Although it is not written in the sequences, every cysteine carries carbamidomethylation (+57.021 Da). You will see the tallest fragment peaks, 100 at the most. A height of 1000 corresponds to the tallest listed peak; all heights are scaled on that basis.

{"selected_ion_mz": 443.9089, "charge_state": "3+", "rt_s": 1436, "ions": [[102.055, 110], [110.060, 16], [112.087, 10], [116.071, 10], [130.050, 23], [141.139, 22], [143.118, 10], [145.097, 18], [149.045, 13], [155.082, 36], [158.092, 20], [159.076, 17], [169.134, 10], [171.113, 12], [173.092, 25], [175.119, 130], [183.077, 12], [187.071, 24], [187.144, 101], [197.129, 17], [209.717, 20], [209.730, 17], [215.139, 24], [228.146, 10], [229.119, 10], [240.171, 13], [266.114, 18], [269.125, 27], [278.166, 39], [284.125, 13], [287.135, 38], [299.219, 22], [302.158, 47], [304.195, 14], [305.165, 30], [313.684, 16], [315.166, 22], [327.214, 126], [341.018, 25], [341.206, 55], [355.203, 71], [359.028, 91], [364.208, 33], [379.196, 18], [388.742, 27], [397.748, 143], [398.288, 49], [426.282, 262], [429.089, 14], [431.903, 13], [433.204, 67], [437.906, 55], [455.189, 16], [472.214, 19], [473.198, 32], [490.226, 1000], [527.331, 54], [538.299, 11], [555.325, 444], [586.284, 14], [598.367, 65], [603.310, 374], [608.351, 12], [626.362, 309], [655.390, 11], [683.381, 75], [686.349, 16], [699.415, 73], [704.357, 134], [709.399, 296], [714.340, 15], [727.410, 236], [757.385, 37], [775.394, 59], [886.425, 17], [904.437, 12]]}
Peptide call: RAVVEATLGEER
Match confidence: near certain, 99%
Formula: C55H96N18O20
Monoisotopic mass: 1328.7048 Da
Mass error: +0.0 ppm
Explained intensity: 86%
Backbone bonds with an ion: 9 of 11
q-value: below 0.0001
Protein match: 30S ribosomal protein S1 (rpsA, Q0KDH6)
Residues: 176-187
Protein's organism: Cupriavidus necator
Order not fixed by the main ion series: R1-A2
Explained peaks:
175.119: y1
433.204: y3
490.226: y4
603.310: y5
302.158: y5^2
704.357: y6
775.394: y7
904.437: y8
228.146: b2
327.214: b3
426.282: b4
555.325: b5
278.166: b5^2
626.362: b6
313.684: b6^2
727.410: b7
364.208: b7^2
158.092: y1-17
287.135: y2-17
472.214: y4-18
473.198: y4-17
586.284: y5-17
686.349: y6-18
757.385: y7-18
379.196: y7-18^2
886.425: y8-18
538.299: b5-17
608.351: b6-18
709.399: b7-18
355.203: b7-18^2
299.219: a3
398.288: a4
527.331: a5
598.367: a6
699.415: a7
437.906: precursor-18^3
143.118: int AV-28
145.097: int AT-28
155.082: int AT-18
159.076: int GE-28
171.113: int AV
173.092: int AT
187.071: int GE
187.144: int TL-28
197.129: int TL-18
215.139: int TL
229.119: int VE
102.055: E immonium
112.087: R-17 immonium

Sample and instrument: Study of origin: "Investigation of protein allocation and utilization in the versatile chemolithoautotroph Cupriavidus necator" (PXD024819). Derived from Cupriavidus necator H16. The sample: strain: H16 (DSM 428); genome: GCA_000009285.2; material: whole cells; setting: chemostat steady state; medium: minimal medium, ammonium limitation (fructose carbon source); dilution rate: 0.25 per hour. Proteins were proteolysed with trypsin. Data were collected with HCD fragmentation on Q Exactive HF.